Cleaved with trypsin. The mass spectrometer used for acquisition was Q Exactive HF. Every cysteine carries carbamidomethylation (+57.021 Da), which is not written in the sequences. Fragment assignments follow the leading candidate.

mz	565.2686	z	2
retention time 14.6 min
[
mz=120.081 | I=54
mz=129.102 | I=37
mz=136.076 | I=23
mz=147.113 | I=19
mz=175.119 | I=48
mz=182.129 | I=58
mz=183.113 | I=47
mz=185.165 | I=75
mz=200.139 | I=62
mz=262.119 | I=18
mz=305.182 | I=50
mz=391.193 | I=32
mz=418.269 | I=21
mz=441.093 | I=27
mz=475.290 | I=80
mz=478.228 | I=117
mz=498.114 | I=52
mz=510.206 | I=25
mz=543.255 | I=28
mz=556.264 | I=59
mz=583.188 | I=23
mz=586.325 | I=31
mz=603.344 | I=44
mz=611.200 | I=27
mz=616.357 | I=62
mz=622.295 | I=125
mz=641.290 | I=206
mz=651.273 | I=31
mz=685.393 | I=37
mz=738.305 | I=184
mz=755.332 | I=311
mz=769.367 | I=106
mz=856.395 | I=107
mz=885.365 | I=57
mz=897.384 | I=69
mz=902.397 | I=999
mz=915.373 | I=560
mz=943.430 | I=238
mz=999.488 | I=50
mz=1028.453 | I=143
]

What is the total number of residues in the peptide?
It has 9 residues.

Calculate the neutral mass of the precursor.
1128.523 Da, from (m/z − 1.00728) × 2.

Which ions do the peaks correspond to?
y1+ (175.119) | y3+ (391.193) | y4+ (478.228) | y5+ (641.290) | y6+ (755.332) | y7+ (902.397) | y6-NH3+ (738.305) | y7-NH3+ (885.365) | a2+ (200.139) | precursor-H2O++ (556.264) | internal FN (262.119) | immonium F (120.081) | immonium Y (136.076)

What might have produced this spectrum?
QVFNYSTDR (prob. 99%)

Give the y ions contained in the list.
y1, y3, y4, y5, y6 and y7.

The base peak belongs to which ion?
For m/z 902.397, the assignment is y7+: the last 7 residues (FNYSTDR), charge 1+.

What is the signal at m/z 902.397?
m/z 902.397 represents y7+, namely the last 7 residues (FNYSTDR), charge 1+.

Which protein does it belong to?
Protein kinase domain-containing protein (PPAR00522_LOCUS14742, A0A7S0YNX6, Polytomella parva), residues 85 to 93.